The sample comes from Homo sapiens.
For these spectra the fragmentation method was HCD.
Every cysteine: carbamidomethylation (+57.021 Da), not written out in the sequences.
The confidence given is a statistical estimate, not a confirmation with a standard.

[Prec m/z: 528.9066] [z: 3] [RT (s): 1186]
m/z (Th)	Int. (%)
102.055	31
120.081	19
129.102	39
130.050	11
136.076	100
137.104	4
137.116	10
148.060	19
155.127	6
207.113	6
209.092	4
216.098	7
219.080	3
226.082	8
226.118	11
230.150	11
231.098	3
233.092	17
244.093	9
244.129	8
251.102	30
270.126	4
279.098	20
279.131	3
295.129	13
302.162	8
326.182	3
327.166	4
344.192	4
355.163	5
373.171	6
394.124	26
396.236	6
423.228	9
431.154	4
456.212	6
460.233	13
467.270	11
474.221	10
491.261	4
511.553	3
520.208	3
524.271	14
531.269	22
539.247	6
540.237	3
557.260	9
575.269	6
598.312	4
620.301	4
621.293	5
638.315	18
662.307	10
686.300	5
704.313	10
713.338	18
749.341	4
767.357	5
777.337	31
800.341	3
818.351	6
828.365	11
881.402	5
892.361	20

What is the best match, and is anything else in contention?
DKETTENENTKFE
How sure: 99%
Other possibilities: -

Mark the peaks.
148.06 is y1, 295.13 is y2, 423.23 is y3, 524.27 is y4, 638.32 is y5, 767.36 is y6, 881.40 is y7, 244.13 is b2, 373.17 is b3, 474.22 is b4, 575.27 is b5, 704.31 is b6, 818.35 is b7, 130.05 is y1-H2O, 620.30 is y5-H2O, 621.29 is y5-NH3, 749.34 is y6-H2O, 226.12 is b2-H2O, 355.16 is b3-H2O, 456.21 is b4-H2O, 557.26 is b5-H2O, 279.13 is b5-H2O++, 686.30 is b6-H2O, 800.34 is b7-H2O, 326.18 is int NTK-H2O, 344.19 is int NTK, 491.26 is int NTKF, 102.06 is imm E, 120.08 is imm F

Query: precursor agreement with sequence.
The calculated m/z is 528.9056, so the error is +1.8 ppm.

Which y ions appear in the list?
y1, y2, y3, y4, y5, y6 and y7.

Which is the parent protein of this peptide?
Secretogranin-1 (CHGB, P05060), residues 70 to 82.

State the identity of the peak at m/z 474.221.
The signal at m/z 474.221 corresponds to b4, namely the first 4 residues (DKET), charge 1+.